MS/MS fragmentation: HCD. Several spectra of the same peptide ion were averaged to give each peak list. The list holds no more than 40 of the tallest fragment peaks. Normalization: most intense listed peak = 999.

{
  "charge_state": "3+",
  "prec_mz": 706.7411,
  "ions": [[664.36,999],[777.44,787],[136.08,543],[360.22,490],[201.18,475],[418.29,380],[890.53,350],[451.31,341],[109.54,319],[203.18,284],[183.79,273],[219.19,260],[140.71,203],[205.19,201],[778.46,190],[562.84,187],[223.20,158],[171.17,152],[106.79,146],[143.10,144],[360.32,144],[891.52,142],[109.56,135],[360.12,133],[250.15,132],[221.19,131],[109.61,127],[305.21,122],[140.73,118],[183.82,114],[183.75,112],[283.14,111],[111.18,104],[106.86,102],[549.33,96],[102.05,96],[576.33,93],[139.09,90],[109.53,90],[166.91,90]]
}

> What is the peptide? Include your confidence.
(+304.21)-LMDLIVNSLYSNK(+304.21) [confident, 99%]

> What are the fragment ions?
- immonium Y, 136.08
- intact tag, 305.21
- b1, 418.29
- y1, 451.31
- b2, 549.33
- b3, 664.36
- b4, 777.44
- b4 13C, 778.46
- b5, 890.53

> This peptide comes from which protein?
Heat shock protein 90-6, mitochondrial (HSP90-6, F4JFN3), residues 106 to 118.

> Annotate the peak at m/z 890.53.
You are looking at b5 at m/z 890.53, which corresponds to the first 5 residues (LMDLI), charge 1+.

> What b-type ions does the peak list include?
b1, b2, b3, b4 and b5.

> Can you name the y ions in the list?
y1.